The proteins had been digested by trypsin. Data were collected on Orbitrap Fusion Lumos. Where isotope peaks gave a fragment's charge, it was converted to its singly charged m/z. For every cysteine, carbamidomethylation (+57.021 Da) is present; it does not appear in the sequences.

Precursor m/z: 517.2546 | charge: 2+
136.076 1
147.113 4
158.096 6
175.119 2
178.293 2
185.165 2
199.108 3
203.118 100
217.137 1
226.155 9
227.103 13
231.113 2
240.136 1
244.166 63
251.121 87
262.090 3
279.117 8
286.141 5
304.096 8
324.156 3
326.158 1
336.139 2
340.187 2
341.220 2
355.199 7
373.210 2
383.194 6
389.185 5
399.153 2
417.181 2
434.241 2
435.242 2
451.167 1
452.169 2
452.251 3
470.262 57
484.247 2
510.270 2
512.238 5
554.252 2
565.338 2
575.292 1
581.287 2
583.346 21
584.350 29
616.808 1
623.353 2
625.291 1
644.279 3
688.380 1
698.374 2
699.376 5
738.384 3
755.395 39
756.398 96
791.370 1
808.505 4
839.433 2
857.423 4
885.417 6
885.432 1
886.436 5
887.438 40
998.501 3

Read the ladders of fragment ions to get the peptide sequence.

For precursor m/z 517.2546 and charge 2+: neutral mass 1032.495 Da.

Beginning at water plus a proton (19.018), read the y ions from the C-terminus:
y1 147.113: +128.095 = K
y2 244.166: +97.053 = P
y3 373.210: +129.044 = E
y4 470.262: +97.052 = P
y5 583.346: +113.084 = L/I
y6 698.374: +115.028 = D
y7 755.395: +57.021 = G
y8 886.436: +131.041 = M
Final y -> MH+: 147.07 = F

b ions read from the N-terminal end; the starting point is a proton (1.007):
b2 279.117: +278.110 = maybe D + Y, or F + M; order not shown
b3 336.139: +57.022 = G
b4 451.167: +115.028 = D

FMGDLPEPK is the matched peptide, and its calculated mass is 1032.495 Da. The steps do not tell L from I, so the letters chosen there are not shown by the ladders.

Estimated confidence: confident, 99%
Ion assignments: y1 at 147.113, internal PE-CO at 199.108, y2-H2O at 226.155, internal PE at 227.103, y2 at 244.166, a2 at 251.121, b2 at 279.117, internal GDL at 286.141, internal MGD at 304.096, internal PEP at 324.156, b3 at 336.139, internal LPE at 340.187, y3-H2O at 355.199, y3 at 373.210, internal GDLP at 383.194, internal MGDL at 417.181, b4 at 451.167, y4-H2O at 452.251, y4 at 470.262, y5-H2O at 565.338, y5 at 583.346, y6 at 698.374, y7 at 755.395, y8 at 886.436